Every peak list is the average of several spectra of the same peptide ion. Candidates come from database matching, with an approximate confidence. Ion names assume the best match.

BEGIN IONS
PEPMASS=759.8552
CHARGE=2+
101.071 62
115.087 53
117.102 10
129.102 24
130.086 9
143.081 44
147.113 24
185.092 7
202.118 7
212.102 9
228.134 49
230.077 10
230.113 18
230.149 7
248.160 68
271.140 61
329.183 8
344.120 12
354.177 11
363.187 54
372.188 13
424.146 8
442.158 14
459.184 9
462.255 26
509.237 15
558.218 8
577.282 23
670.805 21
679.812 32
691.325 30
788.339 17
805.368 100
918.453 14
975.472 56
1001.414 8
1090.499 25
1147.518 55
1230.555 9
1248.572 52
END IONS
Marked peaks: y1 147.113; y2 248.160; y3 363.187; y4 462.255; y5 577.282; y6 691.325; y7 805.368; y8 918.453; y9 975.472; y10 1090.499; y11 1147.518; y12 1248.572; b1 143.081; b2 271.140; b3 372.188; y1-H2O 129.102; y1-NH3 130.086; y2-H2O 230.149; y7-NH3 788.339; y12-H2O 1230.555; y13-H2O^2 679.812; b3-H2O 354.177; a1 115.087; int(QT-CO) 202.118; int(QT-H2O) 212.102; int(IN) 228.134; int(ND) 230.077; int(QT) 230.113; int(NND) 344.120; immonium Q 101.071
Interpretation: [Carbamyl]-VQTGDGINNDVDTK [secure]
Chemical formula: C60H99N19O27; Calculated mass: 1517.6958 Da

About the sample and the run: The sample comes from Escherichia coli. Fragmentation = HCD.